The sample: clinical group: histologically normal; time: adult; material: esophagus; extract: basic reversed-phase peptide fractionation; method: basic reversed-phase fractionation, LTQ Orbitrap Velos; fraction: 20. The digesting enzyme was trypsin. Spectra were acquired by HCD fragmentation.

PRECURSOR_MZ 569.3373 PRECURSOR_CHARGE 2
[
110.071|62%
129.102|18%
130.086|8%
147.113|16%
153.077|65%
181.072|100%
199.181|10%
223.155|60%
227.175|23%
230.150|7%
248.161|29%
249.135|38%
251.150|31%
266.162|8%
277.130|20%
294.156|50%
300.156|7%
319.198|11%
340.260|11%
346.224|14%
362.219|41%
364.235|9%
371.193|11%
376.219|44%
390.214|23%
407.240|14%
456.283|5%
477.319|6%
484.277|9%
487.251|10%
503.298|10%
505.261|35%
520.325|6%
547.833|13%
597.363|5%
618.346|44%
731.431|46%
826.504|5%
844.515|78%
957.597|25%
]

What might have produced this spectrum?
[Carbamyl]-HILIIEGATK
Reliability: 99%

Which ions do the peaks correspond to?
b1+ at 181.07, y8+ at 844.52, a1+ at 153.08, immonium H at 110.07, b2+ at 294.16, y7+ at 731.43, y4+ at 376.22, y6+ at 618.35, y5+ at 505.26, y2+ at 248.16, y9+ at 957.60, int. IL at 227.18, y1-H2O+ at 129.10, y1+ at 147.11, b3+ at 407.24, y3+ at 319.20, int. IEGA at 371.19, int. ILI at 340.26, y5-H2O+ at 487.25, int. IL-CO at 199.18, y1-NH3+ at 130.09, a2+ at 266.16, int. IEG at 300.16, y2-H2O+ at 230.15, b4+ at 520.33, y8-H2O+ at 826.50